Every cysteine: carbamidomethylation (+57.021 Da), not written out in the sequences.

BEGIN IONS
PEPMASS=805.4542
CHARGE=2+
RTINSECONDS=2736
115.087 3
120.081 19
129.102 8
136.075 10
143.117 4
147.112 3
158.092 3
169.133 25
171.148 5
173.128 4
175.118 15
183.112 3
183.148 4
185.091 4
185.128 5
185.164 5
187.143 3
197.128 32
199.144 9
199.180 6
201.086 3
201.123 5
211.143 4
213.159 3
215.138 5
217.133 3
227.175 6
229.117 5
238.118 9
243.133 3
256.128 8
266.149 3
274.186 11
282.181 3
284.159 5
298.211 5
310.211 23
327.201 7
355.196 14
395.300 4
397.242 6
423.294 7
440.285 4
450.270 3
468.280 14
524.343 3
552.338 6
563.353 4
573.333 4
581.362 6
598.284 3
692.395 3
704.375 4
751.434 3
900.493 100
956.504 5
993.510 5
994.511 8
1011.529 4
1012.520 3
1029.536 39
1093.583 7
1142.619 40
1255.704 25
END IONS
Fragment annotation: 900.493 -> y8, 1142.619 -> y10, 1029.536 -> y9, 197.128 -> PV internal, 1255.704 -> y11, 169.133 -> PV-28 internal, 310.211 -> PVL internal, 175.118 -> y1, 355.196 -> b4, 468.280 -> b5, 274.186 -> y2, 238.118 -> b3-18, 256.128 -> b3, 327.201 -> a4, 423.294 -> PVLL internal, 199.180 -> LL-28 internal, 552.338 -> PVLLE internal, 227.175 -> LL internal, 581.362 -> b6, 397.242 -> SPVL internal, 284.159 -> SPV internal, 215.138 -> LE-28 internal, 201.123 -> VE-28 internal, 185.164 -> VL-28 internal, 229.117 -> VE internal, 704.375 -> y6, 440.285 -> a5, 563.353 -> b6-18, 1011.529 -> y9-18, 185.091 -> SP internal, 573.333 -> y5, 450.270 -> b5-18, 243.133 -> LE internal, 213.159 -> VL internal, 266.149 -> SPV-18 internal, 158.092 -> y1-17, 692.395 -> b7-18
Candidates:
1. ASPVLLEPVMAVEVR, 0.99
Elemental formula: C72H124N18O21S; Theoretical neutral mass: 1608.8909 Da; Error: +1.8 ppm; Matched intensity: 77%; Bonds covered: 9 of 14; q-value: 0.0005; Measured neutral mass: 1608.894 Da; Order not fixed by the main ion series: A1-P3, P8-V9, A11-E13

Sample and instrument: Experimental condition: organism: Homo sapiens; material: ancient dental calculus; protein fraction: insoluble (GuHCl). Peptides were generated by digestion with trypsin.